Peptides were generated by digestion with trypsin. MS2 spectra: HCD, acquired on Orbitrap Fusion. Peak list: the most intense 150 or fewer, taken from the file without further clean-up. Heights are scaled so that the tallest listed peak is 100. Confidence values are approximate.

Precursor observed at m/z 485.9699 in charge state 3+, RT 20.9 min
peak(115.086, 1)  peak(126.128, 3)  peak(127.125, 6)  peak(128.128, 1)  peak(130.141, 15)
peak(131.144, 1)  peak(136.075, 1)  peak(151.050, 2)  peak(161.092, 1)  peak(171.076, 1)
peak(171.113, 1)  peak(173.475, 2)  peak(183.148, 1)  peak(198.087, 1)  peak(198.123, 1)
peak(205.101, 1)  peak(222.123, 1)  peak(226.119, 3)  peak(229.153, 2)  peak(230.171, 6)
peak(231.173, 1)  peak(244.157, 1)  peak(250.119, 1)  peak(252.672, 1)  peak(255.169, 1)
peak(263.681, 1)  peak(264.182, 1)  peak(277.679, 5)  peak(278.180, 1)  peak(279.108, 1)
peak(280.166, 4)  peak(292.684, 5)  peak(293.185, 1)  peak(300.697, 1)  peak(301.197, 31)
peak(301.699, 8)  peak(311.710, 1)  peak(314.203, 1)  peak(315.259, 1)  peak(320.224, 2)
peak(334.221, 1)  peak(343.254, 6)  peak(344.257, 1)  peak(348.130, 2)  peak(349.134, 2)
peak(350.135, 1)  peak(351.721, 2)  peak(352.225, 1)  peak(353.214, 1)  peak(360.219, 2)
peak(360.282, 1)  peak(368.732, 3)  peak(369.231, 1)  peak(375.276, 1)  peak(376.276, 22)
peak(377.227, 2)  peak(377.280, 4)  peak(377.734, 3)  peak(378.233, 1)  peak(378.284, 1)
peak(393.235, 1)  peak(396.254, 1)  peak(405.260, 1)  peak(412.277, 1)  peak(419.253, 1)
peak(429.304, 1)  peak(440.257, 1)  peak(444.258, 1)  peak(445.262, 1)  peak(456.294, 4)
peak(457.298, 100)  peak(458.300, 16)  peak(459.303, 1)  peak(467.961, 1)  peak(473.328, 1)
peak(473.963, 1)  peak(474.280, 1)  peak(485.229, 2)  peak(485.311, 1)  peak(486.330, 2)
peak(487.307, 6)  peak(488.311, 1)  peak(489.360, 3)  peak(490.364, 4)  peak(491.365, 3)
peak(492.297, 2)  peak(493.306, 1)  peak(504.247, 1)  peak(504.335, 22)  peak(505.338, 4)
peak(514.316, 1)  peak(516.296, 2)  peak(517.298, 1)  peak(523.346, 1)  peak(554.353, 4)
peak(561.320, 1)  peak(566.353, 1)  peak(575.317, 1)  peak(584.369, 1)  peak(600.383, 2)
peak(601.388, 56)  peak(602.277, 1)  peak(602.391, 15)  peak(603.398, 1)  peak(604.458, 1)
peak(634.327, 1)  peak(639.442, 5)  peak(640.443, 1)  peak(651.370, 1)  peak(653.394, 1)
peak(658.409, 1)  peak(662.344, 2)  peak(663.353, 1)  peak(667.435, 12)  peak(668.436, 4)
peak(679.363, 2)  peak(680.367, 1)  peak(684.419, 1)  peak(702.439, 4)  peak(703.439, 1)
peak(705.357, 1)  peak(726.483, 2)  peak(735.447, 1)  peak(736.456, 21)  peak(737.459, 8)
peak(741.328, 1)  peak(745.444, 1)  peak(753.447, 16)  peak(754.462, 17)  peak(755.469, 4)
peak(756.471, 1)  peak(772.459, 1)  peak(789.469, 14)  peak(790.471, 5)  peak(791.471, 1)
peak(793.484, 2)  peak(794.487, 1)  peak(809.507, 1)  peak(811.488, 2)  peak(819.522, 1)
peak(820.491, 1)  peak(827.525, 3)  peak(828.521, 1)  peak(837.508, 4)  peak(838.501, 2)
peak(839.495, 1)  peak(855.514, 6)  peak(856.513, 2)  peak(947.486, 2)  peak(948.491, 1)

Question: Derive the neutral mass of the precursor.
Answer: 1454.888 Da, calculated as (m/z − 1.00728) × 3.

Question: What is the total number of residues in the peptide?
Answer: 9 amino acid residues.

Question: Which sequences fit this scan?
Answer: {"[TMT6plex]-LNPLSTPQK[TMT6plex]": 0.99}

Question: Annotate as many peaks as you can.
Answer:
- 126.128: reporter
- 127.125: reporter
- 128.128: reporter
- 130.141: reporter
- 131.144: reporter
- 198.123: internal PQ-CO
- 226.119: internal PQ
- 230.171: intact tag
- 231.173: intact tag 13C
- 244.157: y2-NH3 2+
- 252.672: y2 2+
- 292.684: y3-NH3 2+
- 293.185: y3-NH3 2+ 13C
- 301.197: y3 2+
- 301.699: y3 2+ 13C
- 315.259: a1
- 343.254: b1
- 344.257: b1 13C
- 351.721: y4 2+
- 352.225: y4 2+ 13C
- 376.276: y1
- 377.280: y1 13C
- 378.284: y1 13C2
- 429.304: a2
- 457.298: b2
- 458.300: b2 13C
- 459.303: b2 13C2
- 504.335: y2
- 505.338: y2 13C
- 554.353: b3
- 601.388: y3
- 602.391: y3 13C
- 603.398: y3 13C2
- 639.442: a4
- 640.443: a4 13C
- 667.435: b4
- 668.436: b4 13C
- 684.419: y4-H2O
- 702.439: y4
- 703.439: y4 13C
- 736.456: b5-H2O
- 737.459: b5-H2O 13C
- 754.462: b5
- 755.469: b5 13C
- 756.471: b5 13C2
- 789.469: y5
- 790.471: y5 13C
- 791.471: y5 13C2
- 827.525: a6
- 828.521: a6 13C
- 837.508: b6-H2O
- 855.514: b6
- 856.513: b6 13C

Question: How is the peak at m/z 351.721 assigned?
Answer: Ion: y4 2+. m/z: 351.721. Corresponds to the last 4 residues (TPQK), charge 2+.

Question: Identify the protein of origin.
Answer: Small ribosomal subunit protein uS2c (rps2-1, O47027), residues 299 to 307; the same sequence is also encoded elsewhere (other genes: 1).